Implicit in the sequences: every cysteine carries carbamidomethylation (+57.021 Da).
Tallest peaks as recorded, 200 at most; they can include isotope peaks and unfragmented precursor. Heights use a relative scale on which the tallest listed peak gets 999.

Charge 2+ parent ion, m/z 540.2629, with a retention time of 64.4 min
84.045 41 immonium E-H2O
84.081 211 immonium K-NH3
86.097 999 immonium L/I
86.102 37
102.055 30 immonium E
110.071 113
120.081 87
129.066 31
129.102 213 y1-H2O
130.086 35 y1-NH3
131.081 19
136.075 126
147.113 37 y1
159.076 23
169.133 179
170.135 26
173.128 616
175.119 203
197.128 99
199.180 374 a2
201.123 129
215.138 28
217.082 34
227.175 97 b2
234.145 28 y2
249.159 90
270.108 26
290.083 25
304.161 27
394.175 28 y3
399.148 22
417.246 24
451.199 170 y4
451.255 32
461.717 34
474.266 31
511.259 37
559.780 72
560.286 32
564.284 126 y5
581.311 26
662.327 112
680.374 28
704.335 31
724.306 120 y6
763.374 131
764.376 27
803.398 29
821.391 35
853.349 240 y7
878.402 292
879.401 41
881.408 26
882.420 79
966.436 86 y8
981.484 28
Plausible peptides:
* LLECLGCSK [99%]
Modifications: only the fixed ones
Formula: C44H78N12O15S2
Monoisotopic mass: 1078.5151 Da
Mass error: -3.6 ppm
Explained intensity: 48%
Bond coverage: 8 of 8
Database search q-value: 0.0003
From protein: Ribonucleoside-diphosphate reductase small chain, putative (PBANKA_1036600, A0A509ANG0)

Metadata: Protein digestion was performed with trypsin. Measurements were performed with Q Exactive Plus as the instrument.